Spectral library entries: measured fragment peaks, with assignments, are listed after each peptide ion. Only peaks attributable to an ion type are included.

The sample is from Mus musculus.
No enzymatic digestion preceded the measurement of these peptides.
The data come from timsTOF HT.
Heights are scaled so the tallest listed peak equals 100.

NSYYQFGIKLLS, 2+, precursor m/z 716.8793
347.136	49	b3-18
348.116	13	b3-17
365.145	100	b3
412.292	30	int. GIKL
414.167	12	int. SYY
446.243	31	int. QFGI
460.311	56	y4
511.182	13	b4-17
528.209	14	b4
628.268	12	a5
630.420	82	y6
655.850	12	b11-17^2
656.265	19	b5
777.486	43	y7
888.513	25	y8-17
905.548	47	y8
973.438	12	b8
1068.607	33	y9
1214.620	14	b10
Estimated confidence: almost certain, 99%